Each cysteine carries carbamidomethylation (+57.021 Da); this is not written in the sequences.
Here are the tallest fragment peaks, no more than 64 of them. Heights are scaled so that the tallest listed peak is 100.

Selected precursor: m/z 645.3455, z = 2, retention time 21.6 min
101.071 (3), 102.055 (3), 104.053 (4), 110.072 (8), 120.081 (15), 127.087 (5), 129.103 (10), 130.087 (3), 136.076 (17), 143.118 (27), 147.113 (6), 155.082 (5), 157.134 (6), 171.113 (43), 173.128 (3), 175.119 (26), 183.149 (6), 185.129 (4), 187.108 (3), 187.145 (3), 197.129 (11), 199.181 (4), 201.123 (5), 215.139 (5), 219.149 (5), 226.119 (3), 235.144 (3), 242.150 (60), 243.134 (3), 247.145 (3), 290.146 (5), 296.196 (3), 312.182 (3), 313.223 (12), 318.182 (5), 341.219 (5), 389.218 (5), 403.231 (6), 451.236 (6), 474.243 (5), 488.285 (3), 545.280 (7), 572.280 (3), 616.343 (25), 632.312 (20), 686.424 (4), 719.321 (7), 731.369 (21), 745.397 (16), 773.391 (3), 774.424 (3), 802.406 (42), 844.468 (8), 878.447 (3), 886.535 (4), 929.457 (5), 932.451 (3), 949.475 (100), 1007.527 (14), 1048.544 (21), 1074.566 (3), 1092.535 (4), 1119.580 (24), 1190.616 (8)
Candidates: {"VAAVFADNVLDR": "99%"}
Chemical formula: C57H92N16O18 | Monoisotopic mass: 1288.6776 Da | Intensity explained: 66% | Cleavages seen: 10 of 11 | Precursor neutral mass: 1288.676 Da | Order taken from the database: N8-V9
Annotation:
175.119  y1 +R
290.146  y2 +D
403.231  y3 +L
616.343  y5 +NV
731.369  y6 +D
802.406  y7 +A
949.475  y8 +F
1048.544  y9 +V
1119.580  y10 +A
1190.616  y11 +A
171.113  b2 +VA
242.150  b3 +A
341.219  b4 +V
488.285  b5 +F
932.451  y8-NH3
143.118  a2
313.223  a4
219.149  internal VF-CO
247.145  internal VF
318.182  internal AVF
389.218  internal AAVF
120.081  imm F

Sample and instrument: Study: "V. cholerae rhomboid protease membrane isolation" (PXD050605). Species sampled: Vibrio cholerae O1 biovar El Tor str. N16961. Proteolysis: trypsin. The peptides were measured on Orbitrap Fusion Lumos.